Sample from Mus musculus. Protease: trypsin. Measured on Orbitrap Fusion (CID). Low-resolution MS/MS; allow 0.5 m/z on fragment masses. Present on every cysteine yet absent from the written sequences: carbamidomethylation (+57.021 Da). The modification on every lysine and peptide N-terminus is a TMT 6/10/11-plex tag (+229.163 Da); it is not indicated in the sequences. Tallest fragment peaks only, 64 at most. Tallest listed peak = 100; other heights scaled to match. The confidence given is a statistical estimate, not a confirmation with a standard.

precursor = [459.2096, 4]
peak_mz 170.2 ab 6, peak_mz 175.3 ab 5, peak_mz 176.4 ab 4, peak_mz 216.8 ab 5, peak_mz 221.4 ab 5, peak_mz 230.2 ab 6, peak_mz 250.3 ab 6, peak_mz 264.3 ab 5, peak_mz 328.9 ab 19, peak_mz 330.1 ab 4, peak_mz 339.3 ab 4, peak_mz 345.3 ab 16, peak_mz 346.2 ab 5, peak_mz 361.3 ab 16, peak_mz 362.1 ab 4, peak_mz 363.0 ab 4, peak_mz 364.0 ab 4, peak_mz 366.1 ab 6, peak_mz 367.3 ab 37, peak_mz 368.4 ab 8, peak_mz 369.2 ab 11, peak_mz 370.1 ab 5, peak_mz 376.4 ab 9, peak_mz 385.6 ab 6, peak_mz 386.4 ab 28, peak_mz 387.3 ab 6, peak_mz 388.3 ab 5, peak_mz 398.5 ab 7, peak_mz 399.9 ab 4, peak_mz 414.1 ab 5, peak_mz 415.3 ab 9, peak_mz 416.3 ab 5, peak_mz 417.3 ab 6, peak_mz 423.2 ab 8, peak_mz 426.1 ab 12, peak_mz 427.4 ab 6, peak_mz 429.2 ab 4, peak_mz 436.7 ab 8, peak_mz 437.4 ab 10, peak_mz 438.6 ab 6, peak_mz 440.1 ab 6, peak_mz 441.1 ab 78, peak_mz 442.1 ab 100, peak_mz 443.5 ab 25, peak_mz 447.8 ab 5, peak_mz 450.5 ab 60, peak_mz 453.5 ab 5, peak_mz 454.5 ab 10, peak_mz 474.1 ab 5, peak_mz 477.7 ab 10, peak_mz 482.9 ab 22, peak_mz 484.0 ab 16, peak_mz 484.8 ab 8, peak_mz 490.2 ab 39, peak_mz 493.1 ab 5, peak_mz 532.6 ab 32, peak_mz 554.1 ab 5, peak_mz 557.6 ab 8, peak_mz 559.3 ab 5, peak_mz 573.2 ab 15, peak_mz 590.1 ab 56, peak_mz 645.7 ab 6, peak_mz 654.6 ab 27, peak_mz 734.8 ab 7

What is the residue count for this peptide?
Length: 12 residues.

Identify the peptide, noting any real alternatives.
HCEDVNECETRR (confidence 0.99)

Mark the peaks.
361.3 y5++; 426.1 y6++; 482.9 y7++; 532.6 y8++; 590.1 y9++; 654.6 y10++; 436.7 y10+++; 490.2 y11+++; 367.3 b1; 328.9 b3++; 386.4 b4++; 415.3 y3-NH3; 339.3 a1; 368.4 b1 M+1

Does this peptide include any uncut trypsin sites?
Cleavage was missed after R11, for a total of 1.

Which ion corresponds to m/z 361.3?
The signal at m/z 361.3 is annotated y5++: the last 5 residues (CETRR), charge 2+.

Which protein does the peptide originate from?
Fibulin-2 (Fbln2, P37889), residues 977 to 988.

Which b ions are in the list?
b1, b3 and b4.